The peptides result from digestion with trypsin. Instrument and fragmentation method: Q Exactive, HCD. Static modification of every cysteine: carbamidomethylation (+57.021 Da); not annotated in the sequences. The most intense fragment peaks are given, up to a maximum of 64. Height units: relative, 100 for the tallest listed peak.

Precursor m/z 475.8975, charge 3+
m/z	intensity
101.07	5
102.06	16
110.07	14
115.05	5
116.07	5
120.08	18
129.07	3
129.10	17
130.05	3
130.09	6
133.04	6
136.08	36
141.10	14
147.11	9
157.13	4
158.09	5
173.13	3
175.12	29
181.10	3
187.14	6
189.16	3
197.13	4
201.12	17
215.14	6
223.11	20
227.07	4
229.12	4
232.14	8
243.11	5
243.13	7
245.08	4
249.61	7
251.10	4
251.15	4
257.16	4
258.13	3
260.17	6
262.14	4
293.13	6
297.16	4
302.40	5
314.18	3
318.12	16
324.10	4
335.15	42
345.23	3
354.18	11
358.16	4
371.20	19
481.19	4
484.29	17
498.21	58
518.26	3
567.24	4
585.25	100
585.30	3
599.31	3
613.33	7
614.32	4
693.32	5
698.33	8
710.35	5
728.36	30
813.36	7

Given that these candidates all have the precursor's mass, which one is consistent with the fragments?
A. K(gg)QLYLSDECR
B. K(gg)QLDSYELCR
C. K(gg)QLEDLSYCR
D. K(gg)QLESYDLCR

Candidate C.

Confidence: 99%
Explained peaks:
ion	m/z
y1	175.12
y2	335.15
y3	498.21
y3++	249.61
y4	585.25
y4++	293.13
y5	698.33
y6	813.36
b2	371.20
b3	484.29
b4	613.33
b5	728.36
y1-NH3	158.09
y2-NH3	318.12
y3-NH3	481.19
y4-H2O	567.24
b2-NH3	354.18
b5-H2O	710.35
int. LS-CO	173.13
int. LS	201.12
int. LE-CO	215.14
int. SY-CO	223.11
int. ED-H2O	227.07
int. DL	229.12
int. LE	243.13
int. ED	245.08
int. SY	251.10
int. YC	324.10
int. LED	358.16
imm Q	101.07
imm E	102.06
imm C(cam)	133.04
imm Y	136.08